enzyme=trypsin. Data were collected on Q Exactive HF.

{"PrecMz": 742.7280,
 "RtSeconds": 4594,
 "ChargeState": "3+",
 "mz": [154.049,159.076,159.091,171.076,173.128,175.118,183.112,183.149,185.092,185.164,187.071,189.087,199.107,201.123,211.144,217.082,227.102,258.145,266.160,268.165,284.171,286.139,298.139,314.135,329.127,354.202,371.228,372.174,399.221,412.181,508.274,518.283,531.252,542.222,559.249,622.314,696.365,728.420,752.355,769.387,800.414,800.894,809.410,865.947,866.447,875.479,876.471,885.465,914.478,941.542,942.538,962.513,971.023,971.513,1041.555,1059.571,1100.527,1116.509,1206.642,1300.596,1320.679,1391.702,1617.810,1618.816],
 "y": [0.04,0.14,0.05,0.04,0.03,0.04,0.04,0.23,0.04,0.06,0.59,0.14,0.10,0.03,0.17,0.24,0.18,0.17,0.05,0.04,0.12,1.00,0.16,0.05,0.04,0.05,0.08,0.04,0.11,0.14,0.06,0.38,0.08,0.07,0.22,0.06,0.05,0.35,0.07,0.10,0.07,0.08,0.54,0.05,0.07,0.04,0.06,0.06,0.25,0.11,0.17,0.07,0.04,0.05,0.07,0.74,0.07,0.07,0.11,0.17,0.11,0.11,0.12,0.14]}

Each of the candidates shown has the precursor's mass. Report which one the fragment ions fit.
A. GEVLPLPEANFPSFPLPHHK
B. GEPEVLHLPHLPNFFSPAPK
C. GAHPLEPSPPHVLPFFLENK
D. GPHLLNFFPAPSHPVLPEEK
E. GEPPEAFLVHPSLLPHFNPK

The peptide is GEVLPLPEANFPSFPLPHHK (A). How many b and y ions match? 18 for A, 2 for B, 1 for C, 1 for D and 1 for E.

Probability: 99%
Peak annotations:
- 159.08: a2
- 183.15: internal LP-CO
- 185.09: internal PS
- 187.07: b2
- 199.11: internal PE-CO
- 211.14: internal LP
- 227.10: internal PE
- 258.15: a3
- 266.16: y2-H2O
- 284.17: y2
- 286.14: b3
- 298.14: internal PEA
- 371.23: a4
- 372.17: internal PHH
- 399.22: b4
- 412.18: internal PEAN
- 508.27: internal PLPEA
- 518.28: y4
- 559.25: internal PEANF
- 622.31: internal PLPEAN
- 696.37: y12^2
- 728.42: y6
- 800.41: y14-H2O^2
- 800.89: y14-NH3^2
- 809.41: y14^2
- 865.95: y15^2
- 866.45: y15^2 13C
- 875.48: y7
- 914.48: y16^2
- 962.51: y8
- 971.02: y17^2
- 1041.56: y9-H2O
- 1059.57: y9
- 1206.64: y10
- 1320.68: y11
- 1391.70: y12
- 1617.81: y14
- 1618.82: y14 13C